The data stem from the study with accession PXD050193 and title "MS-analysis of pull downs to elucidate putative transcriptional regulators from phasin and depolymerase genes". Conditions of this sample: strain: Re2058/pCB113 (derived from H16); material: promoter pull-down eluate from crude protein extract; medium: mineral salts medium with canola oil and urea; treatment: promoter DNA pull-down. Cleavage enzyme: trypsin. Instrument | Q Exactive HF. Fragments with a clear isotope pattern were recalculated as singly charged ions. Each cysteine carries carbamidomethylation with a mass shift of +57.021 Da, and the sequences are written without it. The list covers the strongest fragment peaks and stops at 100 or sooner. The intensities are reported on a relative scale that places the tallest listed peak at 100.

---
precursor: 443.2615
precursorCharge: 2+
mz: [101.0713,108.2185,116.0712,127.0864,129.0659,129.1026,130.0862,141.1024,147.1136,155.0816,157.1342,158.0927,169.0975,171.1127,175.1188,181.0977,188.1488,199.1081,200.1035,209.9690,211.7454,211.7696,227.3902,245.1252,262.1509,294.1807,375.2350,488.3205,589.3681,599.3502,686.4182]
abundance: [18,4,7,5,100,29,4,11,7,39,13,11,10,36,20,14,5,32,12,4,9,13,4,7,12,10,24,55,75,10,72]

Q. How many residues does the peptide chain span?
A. Its length is 9 residues.

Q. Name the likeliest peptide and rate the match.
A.
1. AGAPTLISR (confidence 0.99)

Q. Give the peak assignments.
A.
- a2, 101.0713
- b2, 129.0659
- internal AP-CO, 141.1024
- y1-NH3, 158.0927
- internal AP, 169.0975
- internal PT-CO, 171.1127
- y1, 175.1188
- internal PT-H2O, 181.0977
- internal PT, 199.1081
- b3, 200.1035
- y2-NH3, 245.1252
- y2, 262.1509
- y3, 375.2350
- y4, 488.3205
- y5, 589.3681
- y6, 686.4182

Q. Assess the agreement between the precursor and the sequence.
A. From the calculated m/z, 443.2613, an error of +0.5 ppm follows.